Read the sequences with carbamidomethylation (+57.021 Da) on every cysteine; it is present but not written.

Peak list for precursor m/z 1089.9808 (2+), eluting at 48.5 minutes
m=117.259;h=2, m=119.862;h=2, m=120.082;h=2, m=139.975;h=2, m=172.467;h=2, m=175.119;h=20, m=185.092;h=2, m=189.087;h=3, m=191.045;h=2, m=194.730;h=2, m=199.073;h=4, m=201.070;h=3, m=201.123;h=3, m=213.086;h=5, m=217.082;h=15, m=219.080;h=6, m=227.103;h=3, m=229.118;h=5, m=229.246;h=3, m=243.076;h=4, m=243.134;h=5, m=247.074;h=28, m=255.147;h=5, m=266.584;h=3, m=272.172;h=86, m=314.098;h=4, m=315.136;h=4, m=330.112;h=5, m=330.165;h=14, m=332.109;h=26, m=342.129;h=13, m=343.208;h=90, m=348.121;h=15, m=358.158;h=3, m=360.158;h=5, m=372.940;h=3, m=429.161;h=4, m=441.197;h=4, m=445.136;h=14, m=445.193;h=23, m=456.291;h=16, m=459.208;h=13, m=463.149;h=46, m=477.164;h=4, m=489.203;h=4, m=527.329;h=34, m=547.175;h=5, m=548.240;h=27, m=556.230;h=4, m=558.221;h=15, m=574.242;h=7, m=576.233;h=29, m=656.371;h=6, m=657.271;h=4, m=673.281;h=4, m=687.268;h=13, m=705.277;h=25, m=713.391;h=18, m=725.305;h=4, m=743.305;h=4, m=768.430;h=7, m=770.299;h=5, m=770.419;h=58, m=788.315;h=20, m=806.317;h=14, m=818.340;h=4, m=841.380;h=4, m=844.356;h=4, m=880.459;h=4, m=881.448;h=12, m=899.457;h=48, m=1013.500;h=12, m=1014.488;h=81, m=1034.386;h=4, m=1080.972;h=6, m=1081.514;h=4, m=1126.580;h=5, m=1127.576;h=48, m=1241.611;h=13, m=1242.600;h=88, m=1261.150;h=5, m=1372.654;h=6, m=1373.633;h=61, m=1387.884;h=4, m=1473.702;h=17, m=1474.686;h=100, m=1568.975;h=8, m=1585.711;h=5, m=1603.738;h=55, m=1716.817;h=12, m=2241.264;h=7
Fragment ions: y1 at 175.119, int. DT-CO at 189.087, int. DT-H2O at 199.073, int. DL-CO at 201.123, int. DT at 217.082, a2 at 219.080, int. DL at 229.118, int. LE at 243.134, b2 at 247.074, y2-NH3 at 255.147, y2 at 272.172, int. DTD-H2O at 314.098, b3-H2O at 330.112, int. TDL at 330.165, int. DTD at 332.109, y3 at 343.208, b3 at 348.121, int. DLE at 358.158, int. MDL at 360.158, b4-H2O at 445.136, int. DTDL at 445.193, y4 at 456.291, int. TDLE at 459.208, b4 at 463.149, int. ETMD at 477.164, y5 at 527.329, a5 at 548.240, b5-H2O at 558.221, b5 at 576.233, y6 at 656.371, b6-H2O at 687.268, b6 at 705.277, y7 at 713.391, y8 at 770.419, b7-H2O at 788.315, b7 at 806.317, y9-H2O at 881.448, y9 at 899.457, y10 at 1014.488, b9-H2O at 1034.386, precursor-H2O²⁺ at 1080.972, y11 at 1127.576, y12 at 1242.600, y13 at 1373.633, y14 at 1474.686, y15-H2O at 1585.711, y15 at 1603.738, y16 at 1716.817
What it could be:
1. MDTDLETMDLDQ(+0.98)GGEALAPR | 99%
Mods: deamidation on Q12
Calculated monoisotopic mass: 2177.9457 Da
Precursor error: +0.6 ppm
Explained intensity: 85%
Bond coverage: 18 of 19
Protein match: U5 small nuclear ribonucleoprotein 200 kDa helicase (SNRNP200, O75643)
Position in protein: 387-406
Protein's organism: Homo sapiens
Stretches of unproven order: M1-D2

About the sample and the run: The biological source of the sample is Homo sapiens. Proteins were digested with trypsin. Acquired with HCD fragmentation.